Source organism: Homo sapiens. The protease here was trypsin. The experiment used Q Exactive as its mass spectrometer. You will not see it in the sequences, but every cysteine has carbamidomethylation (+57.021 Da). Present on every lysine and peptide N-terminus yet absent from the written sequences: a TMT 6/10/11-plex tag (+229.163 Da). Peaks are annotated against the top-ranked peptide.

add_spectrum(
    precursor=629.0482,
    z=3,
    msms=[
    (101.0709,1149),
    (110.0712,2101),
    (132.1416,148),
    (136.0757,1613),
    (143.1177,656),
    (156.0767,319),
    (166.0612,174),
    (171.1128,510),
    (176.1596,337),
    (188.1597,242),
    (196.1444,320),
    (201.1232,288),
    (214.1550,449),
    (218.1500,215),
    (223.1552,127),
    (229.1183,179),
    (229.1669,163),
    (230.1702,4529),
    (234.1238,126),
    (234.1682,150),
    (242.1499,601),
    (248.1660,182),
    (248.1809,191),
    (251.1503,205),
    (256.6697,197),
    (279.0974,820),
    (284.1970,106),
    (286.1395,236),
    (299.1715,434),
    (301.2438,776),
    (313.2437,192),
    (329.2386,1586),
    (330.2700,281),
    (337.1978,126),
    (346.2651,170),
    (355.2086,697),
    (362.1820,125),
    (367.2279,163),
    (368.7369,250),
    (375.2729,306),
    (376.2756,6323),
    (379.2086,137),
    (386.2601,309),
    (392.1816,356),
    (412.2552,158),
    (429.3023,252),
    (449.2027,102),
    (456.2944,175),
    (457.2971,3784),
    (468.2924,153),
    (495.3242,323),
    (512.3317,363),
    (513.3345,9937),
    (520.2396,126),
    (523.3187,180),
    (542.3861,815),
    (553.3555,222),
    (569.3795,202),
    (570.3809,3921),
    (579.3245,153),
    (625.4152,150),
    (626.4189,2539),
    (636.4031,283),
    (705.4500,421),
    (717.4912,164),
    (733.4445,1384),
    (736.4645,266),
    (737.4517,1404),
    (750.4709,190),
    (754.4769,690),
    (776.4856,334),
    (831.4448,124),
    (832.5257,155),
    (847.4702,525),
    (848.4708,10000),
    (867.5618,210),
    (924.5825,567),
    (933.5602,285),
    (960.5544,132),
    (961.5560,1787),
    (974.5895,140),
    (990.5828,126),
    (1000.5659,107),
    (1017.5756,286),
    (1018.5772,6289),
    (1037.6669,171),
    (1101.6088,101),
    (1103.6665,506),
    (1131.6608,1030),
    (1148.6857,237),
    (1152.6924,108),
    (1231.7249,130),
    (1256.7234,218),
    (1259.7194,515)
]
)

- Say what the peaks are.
  y1 376.2756 | y2 513.3345 | y3 626.4189 | y4 754.4769 | y5 867.5618 | y6 924.5825 | y7 1037.6669 | y8 1152.6924 | b1 329.2386 | b2 457.2971 | b3 570.3809 | b4 733.4445 | b5 848.4708 | b6 961.5560 | b7 1018.5772 | b8 1131.6608 | b9 1259.7194 | y2-18 495.3242 | y4-18 736.4645 | y4-17 737.4517 | b3-17 553.3555 | b5-17 831.4448 | b7-18 1000.5659 | a1 301.2438 | a2 429.3023 | a3 542.3861 | a4 705.4500 | a6 933.5602 | a7 990.5828 | a8 1103.6665 | a9 1231.7249 | int. LG-28 143.1177 | int. LG 171.1128 | int. DL-28 201.1232 | int. QL-28 214.1550 | int. IH-28 223.1552 | int. DL 229.1183 | int. QL 242.1499 | int. IH 251.1503 | int. YD 279.0974 | int. LGL 284.1970 | int. DLG 286.1395 | int. GLQ 299.1715 | int. QIH 379.2086 | int. LYD 392.1816 | int. LGLQ 412.2552 | int. YDLG 449.2027 | int. QLYD 520.2396 | immonium Q 101.0709 | immonium H 110.0712 | immonium Y 136.0757 | tag ion 230.1702

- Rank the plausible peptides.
  #1 VQLYDLGLQIHK (99%)

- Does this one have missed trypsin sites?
  No.

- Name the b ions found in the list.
  b1, b2, b3, b4, b5, b6, b7, b8 and b9.